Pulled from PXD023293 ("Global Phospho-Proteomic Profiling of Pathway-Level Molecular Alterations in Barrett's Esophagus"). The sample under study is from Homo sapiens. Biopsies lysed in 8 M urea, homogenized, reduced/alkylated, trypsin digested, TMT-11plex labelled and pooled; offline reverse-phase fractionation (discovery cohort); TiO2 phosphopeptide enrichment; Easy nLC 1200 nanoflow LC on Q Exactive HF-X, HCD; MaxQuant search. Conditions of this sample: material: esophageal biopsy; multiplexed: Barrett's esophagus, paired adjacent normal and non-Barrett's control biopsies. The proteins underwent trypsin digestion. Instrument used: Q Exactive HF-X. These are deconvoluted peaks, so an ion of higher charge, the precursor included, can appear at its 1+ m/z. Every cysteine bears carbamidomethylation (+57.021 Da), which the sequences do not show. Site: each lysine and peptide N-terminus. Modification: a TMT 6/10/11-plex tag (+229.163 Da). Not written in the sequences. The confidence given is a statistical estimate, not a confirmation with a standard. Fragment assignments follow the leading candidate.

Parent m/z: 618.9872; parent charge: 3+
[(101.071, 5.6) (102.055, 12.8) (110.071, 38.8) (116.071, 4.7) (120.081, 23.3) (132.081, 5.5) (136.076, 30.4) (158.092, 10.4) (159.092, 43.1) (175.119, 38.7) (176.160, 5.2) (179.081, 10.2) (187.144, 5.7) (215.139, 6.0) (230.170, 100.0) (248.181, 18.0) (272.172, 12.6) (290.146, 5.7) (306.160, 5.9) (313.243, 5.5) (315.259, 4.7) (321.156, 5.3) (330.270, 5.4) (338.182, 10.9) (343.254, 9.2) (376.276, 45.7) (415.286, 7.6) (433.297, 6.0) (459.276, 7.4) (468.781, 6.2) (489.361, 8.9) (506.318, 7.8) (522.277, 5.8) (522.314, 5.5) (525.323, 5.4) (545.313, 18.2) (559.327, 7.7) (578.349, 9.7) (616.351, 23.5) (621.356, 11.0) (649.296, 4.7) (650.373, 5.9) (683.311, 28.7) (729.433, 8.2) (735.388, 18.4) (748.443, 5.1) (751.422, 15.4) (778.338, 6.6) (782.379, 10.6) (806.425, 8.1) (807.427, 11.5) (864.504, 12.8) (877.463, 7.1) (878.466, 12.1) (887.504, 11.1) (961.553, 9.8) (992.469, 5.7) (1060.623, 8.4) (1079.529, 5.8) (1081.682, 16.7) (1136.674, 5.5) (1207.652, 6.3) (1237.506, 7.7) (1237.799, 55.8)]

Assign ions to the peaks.
y1+ = 175.119, y2+ = 338.182, y6+ = 683.311, y7+ = 782.379, b3+ = 545.313, b4+ = 616.351, b5+ = 729.433, b7+ = 887.504, y1-NH3+ = 158.092, y2-NH3+ = 321.156, Imm-Y = 136.076, Imm-W = 159.092, whole tag = 230.170

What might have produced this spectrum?
TVDALTGWVGSSNYR
Estimated confidence: very strong
Runners-up: none

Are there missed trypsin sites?
No missed sites.

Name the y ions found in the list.
y1, y2, y6 and y7.

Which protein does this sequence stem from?
Isoform 3 of CLIP-associating protein 2 (CLASP2, O75122-3), residues 51 to 65.

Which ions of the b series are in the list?
b3, b4, b5 and b7.